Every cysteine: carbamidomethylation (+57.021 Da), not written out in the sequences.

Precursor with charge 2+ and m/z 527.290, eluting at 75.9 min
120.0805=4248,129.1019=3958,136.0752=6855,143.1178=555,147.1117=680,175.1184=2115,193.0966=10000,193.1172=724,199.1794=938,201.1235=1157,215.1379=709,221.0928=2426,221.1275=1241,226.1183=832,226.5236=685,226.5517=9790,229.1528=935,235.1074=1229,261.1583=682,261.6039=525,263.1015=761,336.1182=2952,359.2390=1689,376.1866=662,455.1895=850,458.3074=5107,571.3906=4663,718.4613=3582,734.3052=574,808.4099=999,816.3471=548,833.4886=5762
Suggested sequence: GYDFIVIAR - 99%
Mods: none
Formula: C50H76N12O13
Bonds covered: 6 of 8
Precursor neutral mass: 1052.565 Da
Residues the ladder does not order: G1-Y2, I7-A8
Explained peaks: 193.0966 = a2 | 136.0752 = imm Y | 833.4886 = y7 | 458.3074 = y4 | 571.3906 = y5 | 120.0805 = imm F | 718.4613 = y6 | 336.1182 = b3 | 221.0928 = b2 | 175.1184 = y1 | 359.2390 = y3 | 235.1074 = DF-CO internal | 263.1015 = DF internal | 261.1583 = FI internal | 376.1866 = DFI internal

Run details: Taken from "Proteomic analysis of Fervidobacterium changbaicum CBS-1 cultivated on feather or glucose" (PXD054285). Species sampled: Fervidobacterium changbaicum. Recorded for this sample: strain: CBS-1; genome: CP026721. Proteolysis: trypsin. Note that the instrument was Orbitrap Exploris 480.